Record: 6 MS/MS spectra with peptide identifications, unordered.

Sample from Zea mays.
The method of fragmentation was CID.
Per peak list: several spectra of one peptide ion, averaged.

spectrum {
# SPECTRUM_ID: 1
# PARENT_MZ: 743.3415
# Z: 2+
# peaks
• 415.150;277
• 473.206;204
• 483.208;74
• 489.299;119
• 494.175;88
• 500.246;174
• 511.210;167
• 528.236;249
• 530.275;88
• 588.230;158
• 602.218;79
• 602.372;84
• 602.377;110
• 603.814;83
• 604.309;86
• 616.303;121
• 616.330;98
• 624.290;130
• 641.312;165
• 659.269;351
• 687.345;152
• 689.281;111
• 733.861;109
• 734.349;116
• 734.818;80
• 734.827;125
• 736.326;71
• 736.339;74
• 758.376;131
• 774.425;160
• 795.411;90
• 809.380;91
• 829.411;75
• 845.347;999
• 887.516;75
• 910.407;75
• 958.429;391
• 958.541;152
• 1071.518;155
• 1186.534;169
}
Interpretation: NGQDLIWADYGPH - 0.99
Explained intensity: 60%
Fragment assignments:
| m/z | ion |
|---|---|
| 473.206 | y(4) |
| 588.230 | y(5) |
| 659.269 | y(6) |
| 845.347 | y(7) |
| 958.429 | y(8) |
| 1071.518 | y(9) |
| 1186.534 | y(10) |
| 415.150 | b(4) |
| 528.236 | b(5) |
| 641.312 | b(6) |
| 511.210 | b(5)-NH3 |
| 624.290 | b(6)-NH3 |
| 809.380 | b(7)-H2O |
| 500.246 | a(5) |
| 734.827 | parent-NH3++ |

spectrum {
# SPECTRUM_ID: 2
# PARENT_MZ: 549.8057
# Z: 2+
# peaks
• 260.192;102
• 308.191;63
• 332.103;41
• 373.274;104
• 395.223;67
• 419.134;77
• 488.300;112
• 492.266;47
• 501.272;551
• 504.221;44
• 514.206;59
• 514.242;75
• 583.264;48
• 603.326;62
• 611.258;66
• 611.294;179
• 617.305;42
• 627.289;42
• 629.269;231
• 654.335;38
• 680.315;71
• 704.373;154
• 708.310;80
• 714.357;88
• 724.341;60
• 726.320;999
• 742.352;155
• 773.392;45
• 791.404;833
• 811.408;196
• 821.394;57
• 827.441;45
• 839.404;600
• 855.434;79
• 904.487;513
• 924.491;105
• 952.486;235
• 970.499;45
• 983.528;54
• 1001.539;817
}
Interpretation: PPLSTDDLLK - 0.99
Explained intensity: 88%
Protein match: Ribulose bisphosphate carboxylase small subunit, chloroplastic (RBCS, P05348)
Fragment assignments:
| m/z | ion |
|---|---|
| 260.192 | y(2) |
| 373.274 | y(3) |
| 488.300 | y(4) |
| 603.326 | y(5) |
| 704.373 | y(6) |
| 791.404 | y(7) |
| 904.487 | y(8) |
| 1001.539 | y(9) |
| 501.272 | y(9)++ |
| 308.191 | b(3) |
| 395.223 | b(4) |
| 611.294 | b(6) |
| 726.320 | b(7) |
| 839.404 | b(8) |
| 952.486 | b(9) |
| 773.392 | y(7)-H2O |
| 983.528 | y(9)-H2O |
| 492.266 | y(9)-H2O++ |
| 708.310 | b(7)-H2O |
| 821.394 | b(8)-H2O |
| 811.408 | a(8) |
| 924.491 | a(9) |
| 332.103 | internal TDD |
| 419.134 | internal STDD |
| 514.242 | internal PLSTD |
| 629.269 | internal PLSTDD |

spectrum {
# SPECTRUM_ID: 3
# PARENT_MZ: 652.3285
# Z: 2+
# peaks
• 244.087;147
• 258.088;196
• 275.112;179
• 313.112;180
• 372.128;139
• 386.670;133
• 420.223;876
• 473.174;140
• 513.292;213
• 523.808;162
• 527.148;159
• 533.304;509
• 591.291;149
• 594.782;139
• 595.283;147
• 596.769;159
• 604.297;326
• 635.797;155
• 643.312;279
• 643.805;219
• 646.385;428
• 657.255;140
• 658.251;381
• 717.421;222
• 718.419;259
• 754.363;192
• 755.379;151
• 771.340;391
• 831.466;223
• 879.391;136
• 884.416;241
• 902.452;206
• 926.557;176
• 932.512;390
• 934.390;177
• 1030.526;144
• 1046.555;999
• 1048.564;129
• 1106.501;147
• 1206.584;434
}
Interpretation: PC(+57.02)NTNALIC(+57.02)LK - 0.99
Explained intensity: 62%
Protein match: Malate dehydrogenase [NADP], chloroplastic (P15719)
Fragment assignments:
| m/z | ion |
|---|---|
| 420.223 | y(3) |
| 533.304 | y(4) |
| 646.385 | y(5) |
| 717.421 | y(6) |
| 831.466 | y(7) |
| 932.512 | y(8) |
| 1046.555 | y(9) |
| 1206.584 | y(10) |
| 258.088 | b(2) |
| 372.128 | b(3) |
| 473.174 | b(4) |
| 658.251 | b(6) |
| 771.340 | b(7) |
| 884.416 | b(8) |
| 594.782 | y(10)-H2O++ |
| 595.283 | y(10)-NH3++ |
| 643.312 | parent-H2O++ |
| 643.805 | parent-NH3++ |

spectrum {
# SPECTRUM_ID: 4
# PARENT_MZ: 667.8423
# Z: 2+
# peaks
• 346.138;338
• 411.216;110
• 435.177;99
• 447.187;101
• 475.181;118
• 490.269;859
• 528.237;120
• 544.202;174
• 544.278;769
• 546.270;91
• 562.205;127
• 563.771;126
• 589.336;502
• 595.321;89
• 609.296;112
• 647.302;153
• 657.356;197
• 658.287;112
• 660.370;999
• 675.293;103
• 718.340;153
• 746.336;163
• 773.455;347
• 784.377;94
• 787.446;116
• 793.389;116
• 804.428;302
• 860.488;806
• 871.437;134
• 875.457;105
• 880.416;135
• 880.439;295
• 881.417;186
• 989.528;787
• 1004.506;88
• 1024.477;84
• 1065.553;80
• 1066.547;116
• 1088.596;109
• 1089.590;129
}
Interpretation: N(+0.98)MVESLAVPAFR - 0.99
Explained intensity: 62%
Fragment assignments:
| m/z | ion |
|---|---|
| 490.269 | y(4) |
| 589.336 | y(5) |
| 660.370 | y(6) |
| 773.455 | y(7) |
| 860.488 | y(8) |
| 989.528 | y(9) |
| 1088.596 | y(10) |
| 346.138 | b(3) |
| 475.181 | b(4) |
| 562.205 | b(5) |
| 675.293 | b(6) |
| 746.336 | b(7) |
| 544.202 | b(5)-H2O |
| 447.187 | a(4) |
| 647.302 | a(6) |
| 718.340 | a(7) |
| 1089.590 | y(10) iso1 |

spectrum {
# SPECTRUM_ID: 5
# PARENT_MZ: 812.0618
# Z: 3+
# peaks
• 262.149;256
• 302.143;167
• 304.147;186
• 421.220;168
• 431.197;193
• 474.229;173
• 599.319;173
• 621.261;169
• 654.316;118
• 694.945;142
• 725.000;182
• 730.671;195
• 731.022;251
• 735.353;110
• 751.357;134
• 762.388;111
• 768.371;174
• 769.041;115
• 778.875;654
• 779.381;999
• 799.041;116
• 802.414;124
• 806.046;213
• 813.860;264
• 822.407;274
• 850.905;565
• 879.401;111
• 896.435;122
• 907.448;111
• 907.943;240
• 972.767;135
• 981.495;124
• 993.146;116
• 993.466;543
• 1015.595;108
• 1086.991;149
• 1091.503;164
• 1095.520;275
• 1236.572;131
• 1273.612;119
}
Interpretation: MLGFGDLGSPPLSAAEEYSLHSR - 0.99
Explained intensity: 65%
Fragment assignments:
| m/z | ion |
|---|---|
| 262.149 | y(2) |
| 599.319 | y(5) |
| 762.388 | y(6) |
| 1091.503 | y(9) |
| 778.875 | y(14)++ |
| 822.407 | y(15)++ |
| 850.905 | y(16)++ |
| 907.448 | y(17)++ |
| 993.466 | y(19)++ |
| 1095.520 | y(21)++ |
| 730.671 | y(21)+++ |
| 768.371 | y(22)+++ |
| 302.143 | b(3) |
| 621.261 | b(6) |
| 1086.991 | b(21)++ |
| 813.860 | y(15)-NH3++ |
| 431.197 | b(4)-H2O |
| 806.046 | parent-H2O+++ |
| 779.381 | y(14)++ iso1 |

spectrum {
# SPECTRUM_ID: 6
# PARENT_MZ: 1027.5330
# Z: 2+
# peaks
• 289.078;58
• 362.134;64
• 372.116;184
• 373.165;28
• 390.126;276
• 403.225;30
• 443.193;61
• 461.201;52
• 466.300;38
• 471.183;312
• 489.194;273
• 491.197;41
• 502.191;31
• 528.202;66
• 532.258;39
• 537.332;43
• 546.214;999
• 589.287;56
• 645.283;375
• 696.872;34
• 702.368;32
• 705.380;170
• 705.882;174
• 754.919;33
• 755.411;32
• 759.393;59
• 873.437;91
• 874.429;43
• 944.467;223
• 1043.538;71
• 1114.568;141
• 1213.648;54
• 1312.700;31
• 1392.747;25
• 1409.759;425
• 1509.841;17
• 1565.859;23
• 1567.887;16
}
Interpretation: (+42.01)-MDTVGVPVVAVANGIGEVER - 0.99
Explained intensity: 96%
Fragment assignments:
| m/z | ion |
|---|---|
| 403.225 | y(3) |
| 532.258 | y(4) |
| 589.287 | y(5) |
| 702.368 | y(6) |
| 759.393 | y(7) |
| 873.437 | y(8) |
| 944.467 | y(9) |
| 1043.538 | y(10) |
| 1114.568 | y(11) |
| 1213.648 | y(12) |
| 1312.700 | y(13) |
| 1409.759 | y(14) |
| 705.380 | y(14)++ |
| 754.919 | y(15)++ |
| 1565.859 | y(16) |
| 289.078 | b(2) |
| 390.126 | b(3) |
| 489.194 | b(4) |
| 546.214 | b(5) |
| 645.283 | b(6) |
| 1392.747 | y(14)-NH3 |
| 696.872 | y(14)-NH3++ |
| 372.116 | b(3)-H2O |
| 471.183 | b(4)-H2O |
| 528.202 | b(5)-H2O |
| 362.134 | a(3) |
| 461.201 | a(4) |
| 373.165 | internal DTVG |
| 466.300 | internal PVVAV |
| 537.332 | internal PVVAVA |
| 705.882 | y(14)++ iso1 |
| 755.411 | y(15)++ iso1 |
| 874.429 | y(8) iso1 |